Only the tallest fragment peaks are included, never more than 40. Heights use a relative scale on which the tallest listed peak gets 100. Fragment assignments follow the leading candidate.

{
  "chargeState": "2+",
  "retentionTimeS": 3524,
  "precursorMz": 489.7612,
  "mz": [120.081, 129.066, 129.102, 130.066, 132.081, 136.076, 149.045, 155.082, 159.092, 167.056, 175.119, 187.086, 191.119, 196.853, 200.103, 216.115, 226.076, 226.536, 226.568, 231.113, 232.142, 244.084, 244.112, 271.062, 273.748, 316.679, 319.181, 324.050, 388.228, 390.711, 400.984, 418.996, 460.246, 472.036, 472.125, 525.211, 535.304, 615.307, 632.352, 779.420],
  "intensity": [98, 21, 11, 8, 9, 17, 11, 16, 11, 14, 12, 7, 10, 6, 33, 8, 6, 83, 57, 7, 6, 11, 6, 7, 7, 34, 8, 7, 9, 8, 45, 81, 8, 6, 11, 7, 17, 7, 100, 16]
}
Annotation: y1 +R at 175.119; y3 +NV at 388.228; y5 +PF at 632.352; y5^2+ at 316.679; y6 +F at 779.420; b2 +AG at 129.066; b3 +A at 200.103; Imm-F at 120.081
Top candidate: AGAFPFNVR (very high)
PTMs: none
Formula: C46H67N13O11
Intensity explained: 38%
Bonds covered: 5 of 8
Neutral mass: 977.508 Da
Order not shown by the fragments: A1-G2, P5-F6, N7-V8

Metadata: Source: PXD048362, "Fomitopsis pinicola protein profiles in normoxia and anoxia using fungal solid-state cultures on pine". Species of origin: Fomitopsis pinicola. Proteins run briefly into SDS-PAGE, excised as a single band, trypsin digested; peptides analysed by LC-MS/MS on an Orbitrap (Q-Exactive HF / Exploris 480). Digest: trypsin. Analysis was carried out on Orbitrap Exploris 480.